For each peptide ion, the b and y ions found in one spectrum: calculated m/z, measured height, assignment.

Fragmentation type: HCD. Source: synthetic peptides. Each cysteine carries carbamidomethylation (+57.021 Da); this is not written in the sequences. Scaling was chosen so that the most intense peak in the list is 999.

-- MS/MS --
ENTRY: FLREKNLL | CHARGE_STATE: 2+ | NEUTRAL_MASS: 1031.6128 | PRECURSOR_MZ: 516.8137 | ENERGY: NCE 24
> 132.102 40 [y1],
> 245.186 90 [y2],
> 261.160 20 [b2],
> 337.703 10 [b5++],
> 359.229 30 [y3],
> 394.724 100 [b6++],
> 417.261 20 [b3],
> 451.266 999 [b7++],
> 546.303 20 [b4],
> 616.366 10 [y5],
> 674.398 150 [b5],
> 772.468 40 [y6],
> 788.441 140 [b6],
> 901.525 20 [b7]

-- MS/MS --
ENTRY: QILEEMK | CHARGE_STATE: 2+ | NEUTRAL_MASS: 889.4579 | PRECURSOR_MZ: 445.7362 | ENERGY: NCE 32
> 147.113 569 [y1],
> 242.150 60 [b2],
> 278.153 719 [y2],
> 325.165 120 [y5++],
> 407.196 280 [y3],
> 536.238 629 [y4],
> 649.323 999 [y5],
> 744.360 20 [b6],
> 762.407 80 [y6]

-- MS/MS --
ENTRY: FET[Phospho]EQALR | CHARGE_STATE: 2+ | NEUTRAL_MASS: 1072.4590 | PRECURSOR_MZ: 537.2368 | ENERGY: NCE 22
> 175.119 320 [y1],
> 277.118 999 [b2],
> 288.203 190 [y2],
> 359.240 350 [y3],
> 458.132 310 [b3],
> 463.703 120 [y7++],
> 487.299 420 [y4],
> 587.175 90 [b4],
> 616.341 390 [y5],
> 715.233 100 [b5],
> 786.271 40 [b6],
> 797.355 859 [y6],
> 899.355 70 [b7],
> 926.398 170 [y7]

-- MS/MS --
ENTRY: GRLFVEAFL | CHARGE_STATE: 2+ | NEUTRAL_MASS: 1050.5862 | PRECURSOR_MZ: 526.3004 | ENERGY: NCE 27
> 132.102 210 [y1],
> 279.170 400 [y2],
> 350.207 10 [y3],
> 351.700 20 [b6++],
> 387.219 100 [b7++],
> 460.753 20 [b8++],
> 474.282 20 [b4],
> 573.351 70 [b5],
> 702.393 300 [b6],
> 773.430 999 [b7],
> 920.499 360 [b8]

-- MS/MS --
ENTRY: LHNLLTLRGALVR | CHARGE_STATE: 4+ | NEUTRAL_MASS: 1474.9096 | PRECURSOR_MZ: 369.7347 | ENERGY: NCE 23
> 175.119 20 [y1],
> 251.150 70 [b2],
> 274.187 10 [y2],
> 295.859 10 [y8+++],
> 336.219 10 [y6++],
> 365.193 90 [b3],
> 392.761 110 [y7++],
> 443.285 999 [y8++],
> 478.277 200 [b4],
> 499.827 50 [y9++]

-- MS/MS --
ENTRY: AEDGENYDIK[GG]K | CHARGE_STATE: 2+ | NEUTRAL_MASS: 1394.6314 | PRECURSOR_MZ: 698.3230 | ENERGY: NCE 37
> 147.113 130 [y1],
> 201.087 480 [b2],
> 316.114 110 [b3],
> 373.135 70 [b4],
> 389.251 999 [y2],
> 502.178 50 [b5],
> 502.335 320 [y3],
> 617.362 350 [y4],
> 780.425 330 [y5],
> 894.468 260 [y6],
> 1023.511 70 [y7],
> 1080.532 100 [y8],
> 1195.559 150 [y9]

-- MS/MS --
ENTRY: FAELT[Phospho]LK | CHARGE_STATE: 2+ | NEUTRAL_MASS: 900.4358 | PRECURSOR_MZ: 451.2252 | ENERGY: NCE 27
> 147.113 240 [y1],
> 219.113 999 [b2],
> 260.197 210 [y2],
> 348.155 160 [b3],
> 441.211 80 [y3],
> 554.295 140 [y4],
> 683.338 629 [y5],
> 754.375 979 [y6]

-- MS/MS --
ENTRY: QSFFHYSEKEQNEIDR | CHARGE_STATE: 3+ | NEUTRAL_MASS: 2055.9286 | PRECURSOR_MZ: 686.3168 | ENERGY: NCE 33
> 175.119 739 [y1],
> 216.098 200 [b2],
> 290.146 150 [y2],
> 363.166 120 [b3],
> 403.230 340 [y3],
> 516.259 200 [y8++],
> 532.273 410 [y4],
> 624.297 390 [y10++],
> 642.288 60 [b10++],
> 646.315 689 [y5],
> 647.294 200 [b5],
> 705.828 589 [y11++],
> 706.318 360 [b11++],
> 774.374 999 [y6],
> 810.357 70 [b6],
> 847.892 140 [y13++],
> 884.402 220 [b14++],
> 903.417 679 [y7],
> 921.426 200 [y14++],
> 964.942 170 [y15++],
> 1031.512 160 [y8],
> 1160.554 60 [y9],
> 1247.586 280 [y10],
> 1410.650 110 [y11]

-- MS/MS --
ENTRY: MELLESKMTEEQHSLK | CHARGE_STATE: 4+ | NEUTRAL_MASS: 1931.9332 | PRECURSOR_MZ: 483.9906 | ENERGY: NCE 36
> 147.113 789 [y1],
> 260.197 240 [y2],
> 261.090 849 [b2],
> 347.229 659 [y3],
> 374.174 180 [b3],
> 484.288 999 [y4],
> 486.243 170 [y8++],
> 551.763 150 [y9++],
> 601.305 50 [y15+++],
> 612.346 240 [y5],
> 615.811 270 [y10++],
> 616.301 160 [b5],
> 659.327 460 [y11++],
> 723.848 400 [y12++],
> 741.389 450 [y6],
> 780.390 320 [y13++],
> 870.432 430 [y7],
> 971.479 989 [y8],
> 1102.520 739 [y9],
> 1317.647 60 [y11]

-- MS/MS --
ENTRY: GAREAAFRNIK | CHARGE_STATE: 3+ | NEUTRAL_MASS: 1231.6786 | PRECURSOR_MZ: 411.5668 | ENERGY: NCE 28
> 129.066 20 [b2],
> 147.113 230 [y1],
> 243.127 30 [b5++],
> 260.197 20 [y2],
> 278.646 10 [b6++],
> 285.167 20 [b3],
> 339.208 20 [y5++],
> 374.240 10 [y3],
> 374.727 20 [y6++],
> 410.245 70 [y7++],
> 414.210 60 [b4],
> 430.230 150 [b8++],
> 474.767 30 [y8++],
> 485.247 100 [b5],
> 487.252 999 [b9++],
> 543.794 450 [b10++],
> 556.284 90 [b6],
> 677.409 50 [y5],
> 703.352 70 [b7],
> 748.446 20 [y6]

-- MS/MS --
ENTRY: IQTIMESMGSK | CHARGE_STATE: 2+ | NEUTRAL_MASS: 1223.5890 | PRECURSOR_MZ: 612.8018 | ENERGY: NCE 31
> 147.113 40 [y1],
> 234.145 20 [y2],
> 242.150 360 [b2],
> 291.166 80 [y3],
> 343.198 110 [b3],
> 422.207 70 [y4],
> 509.239 160 [y5],
> 638.281 160 [y6],
> 769.322 420 [y7],
> 882.406 230 [y8],
> 983.454 999 [y9],
> 1111.512 60 [y10]